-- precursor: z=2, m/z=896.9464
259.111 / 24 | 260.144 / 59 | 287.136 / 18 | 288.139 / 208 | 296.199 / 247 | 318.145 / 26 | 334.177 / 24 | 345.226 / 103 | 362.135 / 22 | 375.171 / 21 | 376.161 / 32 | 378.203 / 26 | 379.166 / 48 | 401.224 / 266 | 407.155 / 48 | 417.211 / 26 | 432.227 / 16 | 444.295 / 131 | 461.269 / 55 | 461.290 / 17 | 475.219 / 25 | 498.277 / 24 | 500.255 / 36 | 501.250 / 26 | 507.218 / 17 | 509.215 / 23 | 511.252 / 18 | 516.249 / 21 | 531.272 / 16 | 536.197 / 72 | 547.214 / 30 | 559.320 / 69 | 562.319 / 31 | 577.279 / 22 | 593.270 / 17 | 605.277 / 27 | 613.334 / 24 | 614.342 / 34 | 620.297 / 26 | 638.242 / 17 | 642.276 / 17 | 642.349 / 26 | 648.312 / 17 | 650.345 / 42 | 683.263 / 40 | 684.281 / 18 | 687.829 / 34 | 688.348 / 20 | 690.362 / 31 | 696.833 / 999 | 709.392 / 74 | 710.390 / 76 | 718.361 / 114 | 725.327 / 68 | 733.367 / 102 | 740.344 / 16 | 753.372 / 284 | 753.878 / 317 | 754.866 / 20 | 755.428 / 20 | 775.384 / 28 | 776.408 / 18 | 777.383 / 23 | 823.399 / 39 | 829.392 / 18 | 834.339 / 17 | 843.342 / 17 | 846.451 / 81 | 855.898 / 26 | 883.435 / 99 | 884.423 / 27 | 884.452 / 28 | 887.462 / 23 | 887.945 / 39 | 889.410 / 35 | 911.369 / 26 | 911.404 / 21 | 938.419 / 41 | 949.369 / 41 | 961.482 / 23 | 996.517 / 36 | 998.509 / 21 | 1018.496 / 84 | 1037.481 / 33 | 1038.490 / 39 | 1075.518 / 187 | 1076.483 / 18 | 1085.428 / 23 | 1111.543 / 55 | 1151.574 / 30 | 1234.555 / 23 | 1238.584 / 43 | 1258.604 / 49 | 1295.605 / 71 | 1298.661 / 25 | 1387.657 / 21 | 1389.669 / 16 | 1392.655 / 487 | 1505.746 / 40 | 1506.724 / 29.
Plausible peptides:
* LC(pam)LPGYGGDLC(pam)DVGLR 99%
Modified residues: propionamide on C2 and propionamide on C11; Molecular formula: C77H125N21O24S2; Precursor error: +7.5 ppm; Intensity explained: 62%; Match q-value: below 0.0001; Source protein: Brevican core protein (BCAN, Q96GW7); Precursor neutral mass: 1791.878 Da; Order taken from the database: L1-C2, G14-R16
What each peak is:
| m/z | ion |
|---|---|
| 345.226 | y3 |
| 444.295 | y4 |
| 559.320 | y5 |
| 733.367 | y6 |
| 846.451 | y7 |
| 961.482 | y8 |
| 1018.496 | y9 |
| 1075.518 | y10 |
| 1238.584 | y11 |
| 1295.605 | y12 |
| 648.312 | y12^2 |
| 1392.655 | y13 |
| 696.833 | y13^2 |
| 1505.746 | y14 |
| 753.372 | y14^2 |
| 288.139 | b2 |
| 401.224 | b3 |
| 498.277 | b4 |
| 718.361 | b6 |
| 775.384 | b7 |
| 1234.555 | b11 |
| 687.829 | y13-H2O^2 |
| 260.144 | a2 |
| 690.362 | a6 |
| 887.945 | parent-H2O^2 |
| 318.145 | int. PGY |
| 547.214 | int. PGYGGD |
| 753.878 | y14^2+i |

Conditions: Derived from Homo sapiens. Recorded for this sample: material: cerebral cortex; clinical group: chronic traumatic encephalopathy; extract: sarkosyl-insoluble fraction. Protease: trypsin. Instrument of acquisition: timsTOF Pro.